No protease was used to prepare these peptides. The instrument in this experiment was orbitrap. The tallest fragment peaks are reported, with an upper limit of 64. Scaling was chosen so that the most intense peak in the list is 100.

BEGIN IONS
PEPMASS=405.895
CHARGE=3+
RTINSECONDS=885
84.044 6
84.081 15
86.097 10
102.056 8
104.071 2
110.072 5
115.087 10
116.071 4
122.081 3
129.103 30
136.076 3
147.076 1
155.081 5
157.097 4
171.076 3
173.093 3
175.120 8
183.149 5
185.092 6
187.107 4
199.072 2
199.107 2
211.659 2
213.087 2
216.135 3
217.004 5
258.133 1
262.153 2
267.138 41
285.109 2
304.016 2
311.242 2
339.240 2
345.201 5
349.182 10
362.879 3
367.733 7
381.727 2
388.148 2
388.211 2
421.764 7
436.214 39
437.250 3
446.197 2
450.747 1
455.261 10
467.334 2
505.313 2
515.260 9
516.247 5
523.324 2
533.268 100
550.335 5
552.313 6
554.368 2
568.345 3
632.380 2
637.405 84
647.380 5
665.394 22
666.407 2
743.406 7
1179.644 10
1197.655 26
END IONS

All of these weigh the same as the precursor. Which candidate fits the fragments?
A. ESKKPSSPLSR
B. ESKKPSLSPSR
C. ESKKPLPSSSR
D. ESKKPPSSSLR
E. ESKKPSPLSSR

The answer is C.

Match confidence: confident
Assignments:
175.12,y1 +R
262.15,y2 +S
349.18,y3 +S
436.21,y4 +S
533.27,y5 +P
267.14,y5++
743.41,y7 +PL
362.88,y10+++ +SKK
173.09,b3++ +ESK
515.26,y5-H2O
516.25,y5-NH3
258.13,y5-H2O++
199.07,b2-H2O
455.26,b4-H2O
552.31,b5-H2O
665.39,b6-H2O
381.73,b7-H2O++
102.06,a1
157.10,int PS-CO
185.09,int PS
216.14,int SK
339.24,int KPL
467.33,int KKPL
84.04,imm E-H2O
84.08,imm K-NH3
86.10,imm L/I